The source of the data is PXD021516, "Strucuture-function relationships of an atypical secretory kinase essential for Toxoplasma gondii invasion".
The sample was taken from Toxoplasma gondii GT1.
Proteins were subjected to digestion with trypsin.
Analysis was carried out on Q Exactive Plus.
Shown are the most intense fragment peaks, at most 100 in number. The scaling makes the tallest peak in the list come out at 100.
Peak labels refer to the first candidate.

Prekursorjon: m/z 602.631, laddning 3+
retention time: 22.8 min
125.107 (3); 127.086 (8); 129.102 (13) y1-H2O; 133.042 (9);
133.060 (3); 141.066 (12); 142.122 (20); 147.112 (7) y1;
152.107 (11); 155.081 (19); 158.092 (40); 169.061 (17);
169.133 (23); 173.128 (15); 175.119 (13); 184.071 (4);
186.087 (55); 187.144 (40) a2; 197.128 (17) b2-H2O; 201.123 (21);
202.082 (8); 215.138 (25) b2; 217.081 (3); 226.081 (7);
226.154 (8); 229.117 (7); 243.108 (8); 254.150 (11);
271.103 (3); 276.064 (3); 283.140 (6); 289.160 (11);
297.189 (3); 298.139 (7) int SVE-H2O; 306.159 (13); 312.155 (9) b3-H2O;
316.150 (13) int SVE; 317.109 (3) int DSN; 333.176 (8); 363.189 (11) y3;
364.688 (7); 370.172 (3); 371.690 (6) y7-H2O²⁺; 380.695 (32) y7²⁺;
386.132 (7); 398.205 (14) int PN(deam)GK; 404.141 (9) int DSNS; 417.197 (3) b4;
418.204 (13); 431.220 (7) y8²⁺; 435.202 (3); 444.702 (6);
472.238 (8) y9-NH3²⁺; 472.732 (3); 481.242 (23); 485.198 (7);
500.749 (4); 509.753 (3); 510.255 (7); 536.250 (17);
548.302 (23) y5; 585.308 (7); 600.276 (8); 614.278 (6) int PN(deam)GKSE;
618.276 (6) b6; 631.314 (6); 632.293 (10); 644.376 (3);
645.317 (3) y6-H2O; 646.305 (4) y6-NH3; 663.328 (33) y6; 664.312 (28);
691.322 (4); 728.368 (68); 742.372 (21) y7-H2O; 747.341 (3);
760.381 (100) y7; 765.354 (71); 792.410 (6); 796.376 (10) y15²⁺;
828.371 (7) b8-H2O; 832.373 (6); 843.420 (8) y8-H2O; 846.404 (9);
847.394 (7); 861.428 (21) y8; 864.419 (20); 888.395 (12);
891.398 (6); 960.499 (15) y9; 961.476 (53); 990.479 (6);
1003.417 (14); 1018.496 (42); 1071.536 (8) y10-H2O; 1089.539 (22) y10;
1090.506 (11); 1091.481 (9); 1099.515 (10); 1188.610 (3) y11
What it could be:
* LTDSNSVEVTPN(deam)GKSEK [0.99]
Mods: deamidation on N12; Explained intensity: 36%; Backbone bonds with an ion: 11 of 16; Protein match: Dihydrolipoyl dehydrogenase (TGGT1_206470, A0A125YH62); Residues: 163-179; Taxon: Toxoplasma gondii; Stretches of unproven order: L1-T2, D3-S4, N5-S6, G13-K14, S15-E16